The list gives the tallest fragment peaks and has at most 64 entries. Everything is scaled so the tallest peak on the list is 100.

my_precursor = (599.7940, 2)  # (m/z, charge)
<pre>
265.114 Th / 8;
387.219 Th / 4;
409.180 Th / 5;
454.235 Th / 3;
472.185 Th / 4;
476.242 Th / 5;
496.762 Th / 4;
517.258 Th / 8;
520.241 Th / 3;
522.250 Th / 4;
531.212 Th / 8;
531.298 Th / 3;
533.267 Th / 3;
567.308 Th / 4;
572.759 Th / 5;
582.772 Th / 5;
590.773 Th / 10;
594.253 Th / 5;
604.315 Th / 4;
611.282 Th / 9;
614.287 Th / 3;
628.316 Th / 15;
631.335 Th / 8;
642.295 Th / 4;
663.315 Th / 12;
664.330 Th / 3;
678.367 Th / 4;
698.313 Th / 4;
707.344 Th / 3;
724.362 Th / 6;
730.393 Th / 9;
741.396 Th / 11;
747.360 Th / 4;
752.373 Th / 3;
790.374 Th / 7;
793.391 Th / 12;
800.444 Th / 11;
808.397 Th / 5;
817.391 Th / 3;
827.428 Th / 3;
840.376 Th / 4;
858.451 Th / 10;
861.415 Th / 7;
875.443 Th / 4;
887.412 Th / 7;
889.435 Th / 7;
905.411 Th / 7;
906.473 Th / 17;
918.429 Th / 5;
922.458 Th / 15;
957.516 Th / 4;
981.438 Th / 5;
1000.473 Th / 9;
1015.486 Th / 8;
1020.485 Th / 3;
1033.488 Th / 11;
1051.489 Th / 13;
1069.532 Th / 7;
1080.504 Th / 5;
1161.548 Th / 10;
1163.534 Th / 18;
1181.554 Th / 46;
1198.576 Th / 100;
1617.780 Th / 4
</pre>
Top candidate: EYLDRNNKF [99%]
Mass error: -3.7 ppm; Backbone bonds with an ion: 7 of 8; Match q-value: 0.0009; Stretches of unproven order: none
Matched peaks: 522.250: y4; 678.367: y5; 793.391: y6; 906.473: y7; 1069.532: y8; 905.411: b7; 1033.488: b8; 517.258: b8^2; 889.435: y7-NH3; 887.412: b7-H2O; 1015.486: b8-H2O; 265.114: a2; 590.773: prec-H2O^2; 1198.576: prec

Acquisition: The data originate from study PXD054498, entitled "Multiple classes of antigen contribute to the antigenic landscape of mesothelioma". The analysed material came from Homo sapiens. The sample: material: pleural effusion cells; clinical group: epithelioid malignant pleural mesothelioma; extract: HLA class I peptides (W6/32 immunoprecipitation). These peptides were analyzed without prior protease digestion. Analysis was carried out on Bruker Daltonics timsTOF series.